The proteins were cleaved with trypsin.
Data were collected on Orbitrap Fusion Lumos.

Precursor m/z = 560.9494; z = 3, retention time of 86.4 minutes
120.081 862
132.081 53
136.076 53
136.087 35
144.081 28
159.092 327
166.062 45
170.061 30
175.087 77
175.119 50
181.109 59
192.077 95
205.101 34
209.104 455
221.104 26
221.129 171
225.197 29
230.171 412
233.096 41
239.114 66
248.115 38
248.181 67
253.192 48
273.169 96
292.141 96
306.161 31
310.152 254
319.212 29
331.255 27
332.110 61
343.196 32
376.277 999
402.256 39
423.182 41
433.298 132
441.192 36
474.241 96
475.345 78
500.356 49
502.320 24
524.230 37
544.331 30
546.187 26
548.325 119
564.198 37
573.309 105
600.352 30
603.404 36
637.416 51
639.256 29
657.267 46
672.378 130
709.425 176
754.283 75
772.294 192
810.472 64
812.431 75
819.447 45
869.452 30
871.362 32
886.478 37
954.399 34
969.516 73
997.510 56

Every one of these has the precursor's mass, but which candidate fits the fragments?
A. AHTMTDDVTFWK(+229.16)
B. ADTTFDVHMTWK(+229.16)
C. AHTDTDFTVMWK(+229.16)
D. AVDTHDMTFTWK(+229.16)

Choice A, AHTMTDDVTFWK(+229.16).

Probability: 0.99
Peak identities: y1 376.277, y3 709.425, y4 810.472, b2 209.104, b3 310.152, b4 441.192, b6 657.267, b7 772.294, b8 871.362, y2-NH3 2+ 273.169, b3-H2O 292.141, b4-H2O 423.182, b5-H2O 524.230, b6-H2O 639.256, b7-H2O 754.283, b9-H2O 954.399, a2 181.109, int TM-CO 205.101, int HT-H2O 221.104, int TM 233.096, int HT 239.114, int TDD 332.110, Imm-F 120.081, Imm-W 159.092, intact tag 230.171